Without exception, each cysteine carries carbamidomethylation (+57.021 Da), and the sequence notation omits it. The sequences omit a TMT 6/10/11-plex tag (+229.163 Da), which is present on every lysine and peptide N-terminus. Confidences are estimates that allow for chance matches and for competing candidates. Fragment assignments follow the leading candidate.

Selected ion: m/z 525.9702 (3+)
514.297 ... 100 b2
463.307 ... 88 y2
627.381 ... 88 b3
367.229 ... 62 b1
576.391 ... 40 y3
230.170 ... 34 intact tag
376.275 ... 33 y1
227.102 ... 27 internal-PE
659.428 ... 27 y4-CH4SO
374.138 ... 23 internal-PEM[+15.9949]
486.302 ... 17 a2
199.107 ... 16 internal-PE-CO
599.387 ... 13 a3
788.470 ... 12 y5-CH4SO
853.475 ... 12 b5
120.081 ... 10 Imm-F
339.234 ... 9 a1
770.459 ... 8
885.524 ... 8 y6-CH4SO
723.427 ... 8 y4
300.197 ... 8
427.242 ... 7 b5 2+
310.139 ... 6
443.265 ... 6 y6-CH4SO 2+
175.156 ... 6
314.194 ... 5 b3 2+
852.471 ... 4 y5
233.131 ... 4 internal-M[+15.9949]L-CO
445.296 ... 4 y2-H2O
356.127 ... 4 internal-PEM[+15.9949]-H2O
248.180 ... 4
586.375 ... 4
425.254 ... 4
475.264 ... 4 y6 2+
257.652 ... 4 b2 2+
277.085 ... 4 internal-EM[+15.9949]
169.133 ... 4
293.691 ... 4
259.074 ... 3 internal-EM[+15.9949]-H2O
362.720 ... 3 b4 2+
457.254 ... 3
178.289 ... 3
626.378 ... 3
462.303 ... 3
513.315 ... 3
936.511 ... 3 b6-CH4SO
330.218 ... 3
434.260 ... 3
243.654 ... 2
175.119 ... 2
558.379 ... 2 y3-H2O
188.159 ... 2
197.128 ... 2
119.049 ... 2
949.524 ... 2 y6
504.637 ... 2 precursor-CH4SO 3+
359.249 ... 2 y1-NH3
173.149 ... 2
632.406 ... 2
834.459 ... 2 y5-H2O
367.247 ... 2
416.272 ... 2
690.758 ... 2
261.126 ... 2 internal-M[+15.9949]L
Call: HFLPEM[+15.9949]LSK
How sure: 99%
Modified residues: oxidation on M6; Monoisotopic mass: 1574.8896 Da; Precursor mass error: -0.5 ppm; Explained intensity: 89%; Cleavages seen: 8 of 8; Observed mass: 1574.889 Da; Residues whose order the peaks leave open: none

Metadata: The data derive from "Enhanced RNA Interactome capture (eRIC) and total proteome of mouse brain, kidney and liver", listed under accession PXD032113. The sample comes from Mus musculus. Sample conditions: strain: C57BL/6J; genotype: wild type. Proteolysis: trypsin. The instrument was Orbitrap Fusion Lumos.